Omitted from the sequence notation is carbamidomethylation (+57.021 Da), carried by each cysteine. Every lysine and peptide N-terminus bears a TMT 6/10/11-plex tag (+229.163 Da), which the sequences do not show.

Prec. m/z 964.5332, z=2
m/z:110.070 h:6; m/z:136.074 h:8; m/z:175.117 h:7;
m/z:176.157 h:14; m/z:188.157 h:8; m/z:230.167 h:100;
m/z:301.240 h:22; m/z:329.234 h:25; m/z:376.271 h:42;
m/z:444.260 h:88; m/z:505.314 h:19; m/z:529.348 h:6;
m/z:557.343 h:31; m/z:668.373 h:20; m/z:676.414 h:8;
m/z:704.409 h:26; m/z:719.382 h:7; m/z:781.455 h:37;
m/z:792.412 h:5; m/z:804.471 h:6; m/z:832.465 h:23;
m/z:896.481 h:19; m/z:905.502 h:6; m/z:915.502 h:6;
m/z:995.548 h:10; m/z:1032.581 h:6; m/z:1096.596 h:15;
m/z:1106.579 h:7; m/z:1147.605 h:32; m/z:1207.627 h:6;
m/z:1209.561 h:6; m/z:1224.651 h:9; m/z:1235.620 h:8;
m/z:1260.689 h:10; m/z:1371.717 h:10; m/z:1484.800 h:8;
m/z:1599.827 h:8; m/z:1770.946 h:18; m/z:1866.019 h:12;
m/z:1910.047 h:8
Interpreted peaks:
376.27 → y1 +K
505.31 → y2 +E
668.37 → y3 +Y
781.46 → y4 +L
896.48 → y5 +D
995.55 → y6 +V
1096.60 → y7 +T
1224.65 → y8 +Q
1371.72 → y9 +F
1484.80 → y10 +L
1599.83 → y11 +D
329.23 → b1 +V
444.26 → b2 +D
557.34 → b3 +L
704.41 → b4 +F
832.47 → b5 +Q
1032.58 → b7 +TV
1147.61 → b8 +D
1260.69 → b9 +L
1207.63 → y8-NH3
915.50 → b6-H2O
301.24 → a1
529.35 → a3
676.41 → a4
804.47 → a5
136.07 → Y immonium
230.17 → tag ion
Best candidate: VDLFQTVDLYEK
Estimated confidence: firm
Could also be: nothing close
Chemical formula: C84[13C]8H144N16[15N]2O26; Theoretical neutral mass: 1927.0708 Da; Precursor error: -9.8 ppm; Intensity explained: 84%; Backbone bonds with an ion: 11 of 11; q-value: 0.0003; From protein: Calponin-homology (CH) domain-containing protein (NEMVEDRAFT_v1g203296, A7RWQ9); Precursor neutral mass: 1927.052 Da; Order not fixed by the main ion series: none

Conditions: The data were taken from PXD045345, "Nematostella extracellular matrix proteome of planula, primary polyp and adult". Material from Nematostella vectensis was analysed. Sample conditions: material: decellularized mesoglea (extracellular matrix). Proteolysis was carried out with trypsin. Acquired on Q Exactive.